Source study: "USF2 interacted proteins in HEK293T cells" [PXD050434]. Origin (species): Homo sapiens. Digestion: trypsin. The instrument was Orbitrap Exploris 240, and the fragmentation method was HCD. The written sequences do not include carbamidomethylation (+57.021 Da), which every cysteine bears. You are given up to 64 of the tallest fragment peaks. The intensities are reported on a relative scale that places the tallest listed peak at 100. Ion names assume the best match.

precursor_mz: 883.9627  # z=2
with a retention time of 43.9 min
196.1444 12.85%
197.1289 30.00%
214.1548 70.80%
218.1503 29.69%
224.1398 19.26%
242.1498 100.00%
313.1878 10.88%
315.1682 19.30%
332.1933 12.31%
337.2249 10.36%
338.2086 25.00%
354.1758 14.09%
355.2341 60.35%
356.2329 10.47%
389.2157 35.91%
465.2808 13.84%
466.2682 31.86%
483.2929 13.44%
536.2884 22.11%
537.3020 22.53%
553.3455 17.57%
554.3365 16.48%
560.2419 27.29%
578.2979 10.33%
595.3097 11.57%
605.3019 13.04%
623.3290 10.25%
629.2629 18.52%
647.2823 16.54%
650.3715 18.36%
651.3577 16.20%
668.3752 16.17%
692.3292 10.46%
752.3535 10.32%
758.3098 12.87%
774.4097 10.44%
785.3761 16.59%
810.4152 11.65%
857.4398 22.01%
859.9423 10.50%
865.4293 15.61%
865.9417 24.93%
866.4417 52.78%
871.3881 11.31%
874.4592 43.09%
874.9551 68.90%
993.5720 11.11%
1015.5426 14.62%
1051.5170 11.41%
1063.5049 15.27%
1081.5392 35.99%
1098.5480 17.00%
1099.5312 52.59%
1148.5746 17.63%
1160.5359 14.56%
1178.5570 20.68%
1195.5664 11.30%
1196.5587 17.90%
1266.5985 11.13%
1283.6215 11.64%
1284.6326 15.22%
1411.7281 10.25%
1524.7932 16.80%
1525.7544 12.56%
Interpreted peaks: nothing assigned
Possible peptides: unidentified